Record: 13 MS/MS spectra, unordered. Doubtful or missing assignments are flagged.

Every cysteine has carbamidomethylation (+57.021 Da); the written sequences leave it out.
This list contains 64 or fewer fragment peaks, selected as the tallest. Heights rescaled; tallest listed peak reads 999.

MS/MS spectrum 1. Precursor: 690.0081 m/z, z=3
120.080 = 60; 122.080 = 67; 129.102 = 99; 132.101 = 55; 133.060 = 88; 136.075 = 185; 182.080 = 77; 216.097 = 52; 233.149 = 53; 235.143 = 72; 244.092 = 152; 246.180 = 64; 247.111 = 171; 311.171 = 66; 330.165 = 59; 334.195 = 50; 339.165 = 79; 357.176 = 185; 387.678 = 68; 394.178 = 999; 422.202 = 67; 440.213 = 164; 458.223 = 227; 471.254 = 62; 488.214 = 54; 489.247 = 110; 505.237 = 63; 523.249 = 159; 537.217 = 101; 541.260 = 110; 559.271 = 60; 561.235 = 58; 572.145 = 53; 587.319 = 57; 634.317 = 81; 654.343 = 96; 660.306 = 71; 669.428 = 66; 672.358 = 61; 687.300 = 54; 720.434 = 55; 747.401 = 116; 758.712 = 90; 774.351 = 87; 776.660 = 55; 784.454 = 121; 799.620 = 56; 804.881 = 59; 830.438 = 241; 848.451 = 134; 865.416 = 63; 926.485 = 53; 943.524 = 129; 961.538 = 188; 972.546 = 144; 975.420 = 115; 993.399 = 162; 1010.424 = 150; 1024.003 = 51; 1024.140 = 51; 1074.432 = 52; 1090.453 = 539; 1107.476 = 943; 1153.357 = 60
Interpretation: DKNIYLTLPPNDHVNSNN
Match confidence: good, 90%
Precursor mass error: +0.2 ppm | Observed mass: 2067.002 Da
Marked peaks: 133.060 (y1+); 1010.424 (y9+); 1107.476 (y10+); 471.254 (b4+); 634.317 (b5+); 747.401 (b6+); 848.451 (b7+); 961.538 (b8+); 993.399 (y9-NH3+); 1090.453 (y10-NH3+); 830.438 (b7-H2O+); 943.524 (b8-H2O+); 561.235 (PPNDH internal); 660.306 (PPNDHV internal); 136.075 (immonium Y)

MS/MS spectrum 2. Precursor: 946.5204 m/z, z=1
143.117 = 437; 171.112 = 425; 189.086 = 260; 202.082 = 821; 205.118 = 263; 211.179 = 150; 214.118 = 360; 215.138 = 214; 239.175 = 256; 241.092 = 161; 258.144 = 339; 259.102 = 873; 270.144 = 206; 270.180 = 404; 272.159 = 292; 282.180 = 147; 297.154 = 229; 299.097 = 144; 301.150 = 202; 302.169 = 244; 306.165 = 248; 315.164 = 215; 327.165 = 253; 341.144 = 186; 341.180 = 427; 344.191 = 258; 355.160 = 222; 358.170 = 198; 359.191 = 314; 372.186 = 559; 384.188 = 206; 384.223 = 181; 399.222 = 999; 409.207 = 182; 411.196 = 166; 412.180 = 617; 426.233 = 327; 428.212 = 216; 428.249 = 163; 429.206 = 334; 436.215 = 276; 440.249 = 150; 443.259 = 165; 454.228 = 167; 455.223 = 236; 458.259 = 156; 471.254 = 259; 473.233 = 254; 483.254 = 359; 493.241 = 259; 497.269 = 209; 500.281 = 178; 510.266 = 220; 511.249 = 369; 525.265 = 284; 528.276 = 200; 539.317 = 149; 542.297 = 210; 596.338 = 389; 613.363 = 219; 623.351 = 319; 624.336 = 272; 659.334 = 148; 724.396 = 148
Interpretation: GLVNSGLTSV
Match confidence: good, 95%
Precursor mass error: +0.0 ppm | Observed mass: 945.513 Da
Marked peaks: 205.118 (y2+); 306.165 (y3+); 171.112 (b2+); 270.180 (b3+); 384.223 (b4+); 471.254 (b5+); 528.276 (b6+); 458.259 (y5-H2O+); 659.334 (y7-H2O+); 454.228 (b5-NH3+); 510.266 (b6-H2O+); 511.249 (b6-NH3+); 623.351 (b7-H2O+); 624.336 (b7-NH3+); 724.396 (b8-H2O+); 143.117 (a2+); 443.259 (a5+); 500.281 (a6+); 241.092 (NSG-H2O internal); 258.144 (SGL internal); 259.102 (NSG internal); 272.159 (GLT internal); 301.150 (VNS internal); 302.169 (LTS internal); 358.170 (VNSG internal); 359.191 (SGLT internal); 372.186 (NSGL internal)

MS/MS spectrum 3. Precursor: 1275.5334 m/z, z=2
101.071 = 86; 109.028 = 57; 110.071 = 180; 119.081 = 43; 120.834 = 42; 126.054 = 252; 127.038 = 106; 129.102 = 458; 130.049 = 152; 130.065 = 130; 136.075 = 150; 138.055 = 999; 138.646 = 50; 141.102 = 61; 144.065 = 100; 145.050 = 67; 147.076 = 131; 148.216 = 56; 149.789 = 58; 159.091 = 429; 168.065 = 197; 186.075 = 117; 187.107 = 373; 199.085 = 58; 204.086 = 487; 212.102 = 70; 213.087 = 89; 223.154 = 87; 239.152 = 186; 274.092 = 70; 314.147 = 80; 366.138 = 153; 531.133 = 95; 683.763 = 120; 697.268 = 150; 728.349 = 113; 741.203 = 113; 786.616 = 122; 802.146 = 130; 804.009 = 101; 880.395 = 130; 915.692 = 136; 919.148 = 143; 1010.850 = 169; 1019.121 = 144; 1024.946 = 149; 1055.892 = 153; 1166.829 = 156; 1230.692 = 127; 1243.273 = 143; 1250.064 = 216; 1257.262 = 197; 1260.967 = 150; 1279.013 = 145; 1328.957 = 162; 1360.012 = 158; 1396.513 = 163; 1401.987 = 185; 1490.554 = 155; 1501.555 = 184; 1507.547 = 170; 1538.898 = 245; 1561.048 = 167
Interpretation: unassigned
Observed mass: 2549.052 Da

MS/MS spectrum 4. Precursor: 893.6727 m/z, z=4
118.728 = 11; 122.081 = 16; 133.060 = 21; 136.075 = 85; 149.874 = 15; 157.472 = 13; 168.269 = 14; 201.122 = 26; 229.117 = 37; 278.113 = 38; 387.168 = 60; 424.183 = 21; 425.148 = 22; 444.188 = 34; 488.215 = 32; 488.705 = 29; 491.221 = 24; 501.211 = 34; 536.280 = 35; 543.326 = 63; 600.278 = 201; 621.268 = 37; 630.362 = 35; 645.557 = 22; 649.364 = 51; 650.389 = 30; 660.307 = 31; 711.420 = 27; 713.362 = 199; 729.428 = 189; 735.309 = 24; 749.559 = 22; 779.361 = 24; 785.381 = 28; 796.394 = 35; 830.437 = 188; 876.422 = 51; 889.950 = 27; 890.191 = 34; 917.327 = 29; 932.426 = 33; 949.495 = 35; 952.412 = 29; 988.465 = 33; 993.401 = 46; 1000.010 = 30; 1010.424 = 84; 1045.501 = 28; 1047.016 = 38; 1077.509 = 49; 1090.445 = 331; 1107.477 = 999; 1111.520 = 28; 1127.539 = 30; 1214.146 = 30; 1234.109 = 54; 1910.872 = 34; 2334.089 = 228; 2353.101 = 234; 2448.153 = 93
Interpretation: unidentified
Observed mass: 3570.662 Da

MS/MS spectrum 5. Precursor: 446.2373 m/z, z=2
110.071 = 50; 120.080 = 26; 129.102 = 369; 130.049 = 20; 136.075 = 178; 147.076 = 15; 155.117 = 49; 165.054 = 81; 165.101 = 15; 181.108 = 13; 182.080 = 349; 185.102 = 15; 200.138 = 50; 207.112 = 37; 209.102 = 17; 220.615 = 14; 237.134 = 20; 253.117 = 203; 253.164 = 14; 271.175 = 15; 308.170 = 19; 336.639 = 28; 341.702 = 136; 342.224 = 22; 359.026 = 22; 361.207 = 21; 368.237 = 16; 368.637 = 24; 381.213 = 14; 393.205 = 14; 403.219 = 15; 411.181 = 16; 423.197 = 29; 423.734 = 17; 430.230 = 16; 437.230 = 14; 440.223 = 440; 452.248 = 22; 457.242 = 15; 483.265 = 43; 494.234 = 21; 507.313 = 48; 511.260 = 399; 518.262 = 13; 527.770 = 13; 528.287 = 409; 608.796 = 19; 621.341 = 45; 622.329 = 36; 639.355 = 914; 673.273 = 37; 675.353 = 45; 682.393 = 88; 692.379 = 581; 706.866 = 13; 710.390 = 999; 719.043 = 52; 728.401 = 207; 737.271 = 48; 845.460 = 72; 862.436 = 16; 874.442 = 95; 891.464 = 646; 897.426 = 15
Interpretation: PRADAKAY
Match confidence: good, 90%
Precursor mass error: -1.1 ppm | Observed mass: 890.460 Da
Marked peaks: 182.080 (y1+); 253.117 (y2+); 381.213 (y3+); 452.248 (y4+); 440.223 (b4+); 220.615 (b4++); 511.260 (b5+); 639.355 (b6+); 710.390 (b7+); 237.134 (b2-NH3+); 308.170 (b3-NH3+); 423.197 (b4-NH3+); 494.234 (b5-NH3+); 621.341 (b6-H2O+); 622.329 (b6-NH3+); 692.379 (b7-H2O+); 483.265 (a5+); 682.393 (a7+); 437.230 (precursor-H2O++); 891.464 (precursor+); 200.138 (AK internal); 271.175 (AKA internal); 136.075 (immonium Y)

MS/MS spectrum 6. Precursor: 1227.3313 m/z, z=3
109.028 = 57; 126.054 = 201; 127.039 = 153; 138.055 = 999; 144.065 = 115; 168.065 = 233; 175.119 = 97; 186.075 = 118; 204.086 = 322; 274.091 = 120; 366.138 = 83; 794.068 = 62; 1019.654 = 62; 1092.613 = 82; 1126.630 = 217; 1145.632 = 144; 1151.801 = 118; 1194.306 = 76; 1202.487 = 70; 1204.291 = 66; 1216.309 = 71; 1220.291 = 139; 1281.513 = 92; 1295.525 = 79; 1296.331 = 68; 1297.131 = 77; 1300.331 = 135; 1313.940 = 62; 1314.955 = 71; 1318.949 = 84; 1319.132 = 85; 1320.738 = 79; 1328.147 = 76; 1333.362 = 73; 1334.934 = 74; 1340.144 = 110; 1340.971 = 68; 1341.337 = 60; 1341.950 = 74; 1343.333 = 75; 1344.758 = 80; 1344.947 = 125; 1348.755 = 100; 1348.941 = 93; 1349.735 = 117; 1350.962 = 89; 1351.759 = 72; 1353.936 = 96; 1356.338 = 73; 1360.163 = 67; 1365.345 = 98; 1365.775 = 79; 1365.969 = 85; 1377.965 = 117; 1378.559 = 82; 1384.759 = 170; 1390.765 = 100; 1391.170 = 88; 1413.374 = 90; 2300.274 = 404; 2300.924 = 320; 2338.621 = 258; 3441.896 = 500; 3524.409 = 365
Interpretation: no reliable match
Observed mass: 3678.972 Da

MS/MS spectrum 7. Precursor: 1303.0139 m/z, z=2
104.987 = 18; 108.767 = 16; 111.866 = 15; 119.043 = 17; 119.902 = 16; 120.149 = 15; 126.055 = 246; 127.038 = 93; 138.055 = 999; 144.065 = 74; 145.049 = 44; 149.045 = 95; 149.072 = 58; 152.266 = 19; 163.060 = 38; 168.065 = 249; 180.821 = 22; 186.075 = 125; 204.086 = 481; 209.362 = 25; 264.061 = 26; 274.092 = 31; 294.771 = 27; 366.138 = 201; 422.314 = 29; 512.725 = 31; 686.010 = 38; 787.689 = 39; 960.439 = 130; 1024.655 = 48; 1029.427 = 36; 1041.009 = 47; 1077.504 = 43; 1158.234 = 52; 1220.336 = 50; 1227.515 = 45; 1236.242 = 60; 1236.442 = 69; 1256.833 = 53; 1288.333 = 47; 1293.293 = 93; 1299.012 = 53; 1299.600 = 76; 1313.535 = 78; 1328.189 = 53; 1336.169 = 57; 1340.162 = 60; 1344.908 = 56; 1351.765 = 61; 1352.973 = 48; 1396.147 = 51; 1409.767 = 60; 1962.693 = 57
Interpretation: unassigned
Observed mass: 2604.013 Da

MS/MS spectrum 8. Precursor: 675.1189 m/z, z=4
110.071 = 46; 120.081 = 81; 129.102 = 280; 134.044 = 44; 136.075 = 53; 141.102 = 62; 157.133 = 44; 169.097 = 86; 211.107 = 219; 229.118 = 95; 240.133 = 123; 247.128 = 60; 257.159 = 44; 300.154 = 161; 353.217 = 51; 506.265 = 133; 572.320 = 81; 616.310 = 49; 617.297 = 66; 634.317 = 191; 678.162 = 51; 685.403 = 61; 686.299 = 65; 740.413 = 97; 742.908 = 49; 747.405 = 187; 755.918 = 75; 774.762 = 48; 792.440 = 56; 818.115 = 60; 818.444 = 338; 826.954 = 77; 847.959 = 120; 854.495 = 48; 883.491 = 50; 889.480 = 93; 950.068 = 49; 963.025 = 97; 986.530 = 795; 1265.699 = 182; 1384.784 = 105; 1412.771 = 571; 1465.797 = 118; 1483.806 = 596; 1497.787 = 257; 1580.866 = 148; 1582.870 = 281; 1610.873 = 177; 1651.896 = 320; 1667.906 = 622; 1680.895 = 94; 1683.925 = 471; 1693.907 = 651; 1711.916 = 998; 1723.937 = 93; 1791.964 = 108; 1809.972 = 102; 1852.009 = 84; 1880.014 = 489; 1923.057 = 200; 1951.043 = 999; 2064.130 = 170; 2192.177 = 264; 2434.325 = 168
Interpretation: not identified
Observed mass: 2696.446 Da

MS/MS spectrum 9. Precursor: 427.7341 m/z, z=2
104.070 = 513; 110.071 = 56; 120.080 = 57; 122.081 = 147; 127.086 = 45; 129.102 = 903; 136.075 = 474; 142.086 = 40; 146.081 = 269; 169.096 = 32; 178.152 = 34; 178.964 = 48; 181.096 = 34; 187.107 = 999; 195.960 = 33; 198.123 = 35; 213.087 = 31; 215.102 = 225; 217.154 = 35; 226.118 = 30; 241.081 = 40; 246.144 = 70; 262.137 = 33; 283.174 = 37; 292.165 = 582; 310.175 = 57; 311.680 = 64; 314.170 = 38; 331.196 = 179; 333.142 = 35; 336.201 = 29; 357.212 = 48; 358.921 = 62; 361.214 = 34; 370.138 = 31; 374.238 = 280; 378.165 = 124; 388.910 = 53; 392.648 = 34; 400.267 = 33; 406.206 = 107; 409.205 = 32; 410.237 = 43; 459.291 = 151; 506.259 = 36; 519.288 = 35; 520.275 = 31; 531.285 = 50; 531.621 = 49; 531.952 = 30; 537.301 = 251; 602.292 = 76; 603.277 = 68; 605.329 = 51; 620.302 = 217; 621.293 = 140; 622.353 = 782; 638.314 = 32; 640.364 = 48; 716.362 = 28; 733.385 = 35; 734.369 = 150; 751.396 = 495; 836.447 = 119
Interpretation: no reliable match
Observed mass: 853.454 Da

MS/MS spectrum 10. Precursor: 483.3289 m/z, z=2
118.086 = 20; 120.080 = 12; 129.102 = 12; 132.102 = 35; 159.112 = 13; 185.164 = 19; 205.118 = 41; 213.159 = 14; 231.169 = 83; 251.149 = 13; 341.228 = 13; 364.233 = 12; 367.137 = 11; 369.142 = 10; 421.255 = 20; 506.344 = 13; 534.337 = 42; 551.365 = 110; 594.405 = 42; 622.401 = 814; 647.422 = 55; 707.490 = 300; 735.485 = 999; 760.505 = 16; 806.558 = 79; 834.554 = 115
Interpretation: RALPLALVL
Match confidence: fair, 80%
Next best: RPALIALVI (speculative, 10%); PLRALALVL (speculative, 5%)
Observed mass: 964.643 Da
Marked peaks for the first candidate: 132.102 (y1+); 231.169 (y2+); 341.228 (b3+); 551.365 (b5+); 622.401 (b6+); 735.485 (b7+); 834.554 (b8+); 213.159 (y2-H2O+); 421.255 (b4-NH3+); 534.337 (b5-NH3+); 594.405 (a6+); 707.490 (a7+); 806.558 (a8+)

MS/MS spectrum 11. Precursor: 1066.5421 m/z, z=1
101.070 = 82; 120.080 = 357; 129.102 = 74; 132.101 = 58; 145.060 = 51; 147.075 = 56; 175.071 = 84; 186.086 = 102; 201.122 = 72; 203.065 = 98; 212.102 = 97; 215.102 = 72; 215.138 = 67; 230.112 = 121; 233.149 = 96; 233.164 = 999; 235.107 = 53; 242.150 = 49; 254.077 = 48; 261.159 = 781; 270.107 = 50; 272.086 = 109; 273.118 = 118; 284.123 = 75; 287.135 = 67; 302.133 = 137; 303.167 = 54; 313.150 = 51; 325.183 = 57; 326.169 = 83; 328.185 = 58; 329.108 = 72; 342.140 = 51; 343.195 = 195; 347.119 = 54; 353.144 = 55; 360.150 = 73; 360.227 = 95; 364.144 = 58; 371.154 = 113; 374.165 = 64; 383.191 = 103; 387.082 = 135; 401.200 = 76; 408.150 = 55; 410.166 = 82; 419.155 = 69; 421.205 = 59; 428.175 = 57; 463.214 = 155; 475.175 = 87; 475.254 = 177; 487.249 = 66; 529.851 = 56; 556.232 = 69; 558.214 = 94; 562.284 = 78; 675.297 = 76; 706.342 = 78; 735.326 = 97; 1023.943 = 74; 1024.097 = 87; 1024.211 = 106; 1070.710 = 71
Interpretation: FIVDSSGQTL
Match confidence: good, 95%
Precursor mass error: +0.5 ppm | Observed mass: 1065.535 Da
Marked peaks: 132.101 (y1+); 233.149 (y2+); 261.159 (b2+); 360.227 (b3+); 475.254 (b4+); 562.284 (b5+); 706.342 (b7+); 215.138 (y2-H2O+); 343.195 (y3-H2O+); 487.249 (y5-H2O+); 233.164 (a2+); 273.118 (SGQ internal); 284.123 (VDS-H2O internal); 287.135 (GQT internal); 302.133 (VDS internal); 328.185 (IVD internal); 347.119 (DSSG internal); 360.150 (SSGQ internal); 374.165 (SGQT internal); 101.070 (immonium Q); 120.080 (immonium F)

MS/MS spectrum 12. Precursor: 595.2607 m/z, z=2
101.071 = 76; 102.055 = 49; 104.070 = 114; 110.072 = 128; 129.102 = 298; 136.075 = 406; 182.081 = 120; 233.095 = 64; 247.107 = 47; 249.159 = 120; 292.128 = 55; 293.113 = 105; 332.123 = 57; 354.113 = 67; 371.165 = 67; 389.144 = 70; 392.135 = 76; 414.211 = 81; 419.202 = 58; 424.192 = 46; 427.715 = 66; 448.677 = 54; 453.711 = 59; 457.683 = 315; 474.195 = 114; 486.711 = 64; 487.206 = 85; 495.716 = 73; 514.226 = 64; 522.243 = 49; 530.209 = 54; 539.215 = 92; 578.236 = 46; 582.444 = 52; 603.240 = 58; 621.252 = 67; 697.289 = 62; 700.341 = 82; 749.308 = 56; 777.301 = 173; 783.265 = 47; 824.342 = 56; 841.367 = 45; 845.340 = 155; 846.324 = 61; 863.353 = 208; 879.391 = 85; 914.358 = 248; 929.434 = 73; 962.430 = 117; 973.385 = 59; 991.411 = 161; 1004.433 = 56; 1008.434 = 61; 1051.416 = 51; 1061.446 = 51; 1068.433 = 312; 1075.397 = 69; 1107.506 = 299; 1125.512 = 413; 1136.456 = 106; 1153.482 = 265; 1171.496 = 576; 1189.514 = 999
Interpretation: EMMKRNM(ox)AY
Match confidence: speculative, 30%
Next best: EMM(ox)KRNMAY (speculative, 5%)
Observed mass: 1188.507 Da
Marked peaks for the first candidate: 182.081 (y1+); 929.434 (y7+); 392.135 (b3+); 1008.434 (b8+); 991.411 (b8-NH3+); 495.716 (b8-H2O++); 102.055 (a1+); 233.095 (a2+); 1189.514 (precursor+); 136.075 (immonium Y)

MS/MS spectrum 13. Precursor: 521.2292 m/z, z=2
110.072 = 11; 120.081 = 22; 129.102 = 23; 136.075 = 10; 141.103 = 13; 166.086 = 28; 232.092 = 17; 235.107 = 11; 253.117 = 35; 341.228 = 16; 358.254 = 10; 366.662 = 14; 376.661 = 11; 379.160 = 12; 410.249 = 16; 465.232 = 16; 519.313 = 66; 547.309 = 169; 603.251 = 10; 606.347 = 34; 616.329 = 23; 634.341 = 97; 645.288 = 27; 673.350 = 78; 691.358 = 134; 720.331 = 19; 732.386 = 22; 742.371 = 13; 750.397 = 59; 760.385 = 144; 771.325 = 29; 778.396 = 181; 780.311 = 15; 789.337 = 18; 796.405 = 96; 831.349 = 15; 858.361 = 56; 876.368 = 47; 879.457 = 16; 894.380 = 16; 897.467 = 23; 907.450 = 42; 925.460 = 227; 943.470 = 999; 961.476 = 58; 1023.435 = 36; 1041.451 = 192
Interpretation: none found
Observed mass: 1040.444 Da

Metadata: The study looks for mycobacterial peptides presented by HLA molecules on THP-1 macrophages infected with BCG, to find new tuberculosis vaccine antigens. HLA class I (W6/32) peptides were eluted from infected cells under several conditions (live or heat-killed BCG, with or without IFN-gamma plus anti-IL10, harvested at 1 or 7 days). Each sample was split into two HPLC fraction pools. PMA-differentiated THP-1 cells infected with BCG-GFP; lysis, immunoprecipitation with W6/32 (HLA class I), acid elution, RP-HPLC cleanup into two pooled fractions (odd/even); nanoLC-MS/MS on Orbitrap Fusion Lumos, HCD, searched with no enzyme specificity. No protease was added before measurement. Spectra were acquired on Orbitrap Fusion Lumos.